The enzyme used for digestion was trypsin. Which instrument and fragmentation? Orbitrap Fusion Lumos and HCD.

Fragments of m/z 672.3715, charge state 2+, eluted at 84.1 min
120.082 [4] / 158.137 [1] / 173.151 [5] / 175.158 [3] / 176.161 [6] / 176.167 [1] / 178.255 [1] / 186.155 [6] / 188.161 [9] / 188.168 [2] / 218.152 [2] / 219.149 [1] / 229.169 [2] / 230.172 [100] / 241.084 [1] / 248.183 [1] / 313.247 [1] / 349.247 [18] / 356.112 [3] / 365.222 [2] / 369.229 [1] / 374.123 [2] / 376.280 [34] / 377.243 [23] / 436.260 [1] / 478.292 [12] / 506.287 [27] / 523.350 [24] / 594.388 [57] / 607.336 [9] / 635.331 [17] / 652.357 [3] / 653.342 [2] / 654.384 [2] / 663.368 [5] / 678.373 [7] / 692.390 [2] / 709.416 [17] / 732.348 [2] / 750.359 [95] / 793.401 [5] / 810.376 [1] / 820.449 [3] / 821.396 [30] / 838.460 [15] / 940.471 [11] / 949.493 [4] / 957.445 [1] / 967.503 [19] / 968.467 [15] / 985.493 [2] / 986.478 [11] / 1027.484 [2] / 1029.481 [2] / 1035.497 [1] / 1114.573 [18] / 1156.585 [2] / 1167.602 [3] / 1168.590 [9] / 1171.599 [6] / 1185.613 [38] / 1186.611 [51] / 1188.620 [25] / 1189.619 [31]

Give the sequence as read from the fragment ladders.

The neutral mass is 1342.728 Da for the 2+ precursor at m/z 672.3715.

y ladder (C-terminus first), start = water + proton (19.018):
y1 376.280: +357.262 = K(+229.16)
y2 523.350: +147.070 = F
y3 594.388: +71.038 = A
y4 709.416: +115.028 = D
y5 838.460: +129.044 = E
y6 967.503: +129.043 = E
Subtract the last y ion from the whole peptide (MH+): 376.23 = F with the terminal +229.16

b-ion ladder, read starting at the N-terminus, from a single proton (1.007):
b1 377.243: +376.236 = F with the terminal +229.16
b2 506.287: +129.044 = E
b3 635.331: +129.044 = E
b4 750.359: +115.028 = D
b5 821.396: +71.037 = A
b6 968.467: +147.071 = F
Last b ion to MH+ minus water: 357.26 = K(+229.16)

The spectrum is assigned to (+229.16)-FEEDAFK(+229.16), calculated mass 1342.717 Da.

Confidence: 0.99
Peak assignments: 120.082 (imm. F), 230.172 (tag ion), 349.247 (a1), 356.112 (int EED-H2O), 374.123 (int EED), 376.280 (y1), 377.243 (b1), 478.292 (a2), 506.287 (b2), 523.350 (y2), 594.388 (y3), 607.336 (a3), 635.331 (b3), 663.368 (precursor-H2O^2), 692.390 (y4-NH3), 709.416 (y4), 732.348 (b4-H2O), 750.359 (b4), 793.401 (a5), 820.449 (y5-H2O), 821.396 (b5), 838.460 (y5), 940.471 (a6), 949.493 (y6-H2O), 967.503 (y6), 968.467 (b6)